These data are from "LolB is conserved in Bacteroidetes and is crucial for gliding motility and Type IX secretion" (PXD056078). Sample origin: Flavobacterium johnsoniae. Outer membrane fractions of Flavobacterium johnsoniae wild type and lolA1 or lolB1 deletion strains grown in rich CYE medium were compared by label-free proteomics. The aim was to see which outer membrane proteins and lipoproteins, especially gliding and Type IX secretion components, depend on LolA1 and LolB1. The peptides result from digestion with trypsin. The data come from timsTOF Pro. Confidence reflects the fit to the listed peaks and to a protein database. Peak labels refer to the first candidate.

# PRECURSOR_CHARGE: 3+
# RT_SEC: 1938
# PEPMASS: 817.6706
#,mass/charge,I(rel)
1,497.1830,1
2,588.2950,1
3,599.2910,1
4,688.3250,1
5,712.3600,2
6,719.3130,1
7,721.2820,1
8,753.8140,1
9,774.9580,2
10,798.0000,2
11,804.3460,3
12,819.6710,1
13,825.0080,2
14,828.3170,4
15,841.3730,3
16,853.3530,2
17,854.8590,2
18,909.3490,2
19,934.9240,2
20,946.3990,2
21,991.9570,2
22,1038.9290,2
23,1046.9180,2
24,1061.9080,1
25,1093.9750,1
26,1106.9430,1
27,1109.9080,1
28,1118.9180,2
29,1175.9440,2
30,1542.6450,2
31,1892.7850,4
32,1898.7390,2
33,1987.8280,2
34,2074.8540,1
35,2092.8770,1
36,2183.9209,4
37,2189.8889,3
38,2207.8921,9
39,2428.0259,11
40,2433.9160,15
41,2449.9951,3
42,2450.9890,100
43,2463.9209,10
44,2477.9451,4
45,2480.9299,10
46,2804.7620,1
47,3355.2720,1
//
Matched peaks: 588.30 is y(10)++, 712.36 is y(6), 853.35 is y(15)++, 909.35 is b(7), 946.40 is y(16)++, 1046.92 is y(18)++, 1542.65 is y(14), 1987.83 is y(17)-H2O, 2074.85 is y(18)-H2O, 2092.88 is y(18), 2189.89 is y(19)-H2O, 2207.89 is y(19), 2450.99 is precursor
Peptide matches:
1. GWDSNWYGGNDYGDKLAEDHK, carrying an aluminium ion in place of three protons (+23.958 Da) at an undetermined site (40%)
Precursor neutral mass: 2449.990 Da